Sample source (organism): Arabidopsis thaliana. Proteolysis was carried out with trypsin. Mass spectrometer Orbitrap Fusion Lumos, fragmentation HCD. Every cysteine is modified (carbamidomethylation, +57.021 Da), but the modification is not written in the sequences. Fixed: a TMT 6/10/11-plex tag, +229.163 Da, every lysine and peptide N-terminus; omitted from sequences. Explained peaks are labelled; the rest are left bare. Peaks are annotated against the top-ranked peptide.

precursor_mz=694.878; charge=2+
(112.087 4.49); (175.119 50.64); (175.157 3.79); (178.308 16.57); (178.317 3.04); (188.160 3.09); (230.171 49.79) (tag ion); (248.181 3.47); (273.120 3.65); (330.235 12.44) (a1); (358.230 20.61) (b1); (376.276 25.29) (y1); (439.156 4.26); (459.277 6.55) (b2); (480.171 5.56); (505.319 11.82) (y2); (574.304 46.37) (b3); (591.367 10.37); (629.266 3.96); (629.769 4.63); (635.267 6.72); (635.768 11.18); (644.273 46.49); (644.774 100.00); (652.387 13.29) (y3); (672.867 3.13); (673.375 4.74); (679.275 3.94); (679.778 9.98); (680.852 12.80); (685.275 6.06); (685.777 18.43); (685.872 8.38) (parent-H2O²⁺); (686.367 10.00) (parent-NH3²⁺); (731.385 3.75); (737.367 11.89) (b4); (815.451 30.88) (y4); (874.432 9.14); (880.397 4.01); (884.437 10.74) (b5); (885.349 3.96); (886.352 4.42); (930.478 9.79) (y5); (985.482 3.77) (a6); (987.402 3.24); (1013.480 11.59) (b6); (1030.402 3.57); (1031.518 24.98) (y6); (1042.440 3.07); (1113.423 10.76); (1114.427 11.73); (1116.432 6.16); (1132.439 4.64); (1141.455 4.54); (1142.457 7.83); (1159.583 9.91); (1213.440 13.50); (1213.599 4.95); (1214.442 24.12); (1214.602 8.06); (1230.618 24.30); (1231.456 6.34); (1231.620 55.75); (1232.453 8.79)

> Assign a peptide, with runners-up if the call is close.
QTDYFEK, very high, 99%

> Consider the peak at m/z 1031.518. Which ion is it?
You are looking at y6 at m/z 1031.518, which corresponds to the last 6 residues (TDYFEK), charge 1+.

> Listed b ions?
b1, b2, b3, b4, b5 and b6.

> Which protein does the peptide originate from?
Single-stranded DNA-binding protein WHY1, chloroplastic (WHY1, Q9M9S3), residues 55 to 61; it is shared, with other genes numbering 2.

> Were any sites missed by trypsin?
No site was missed.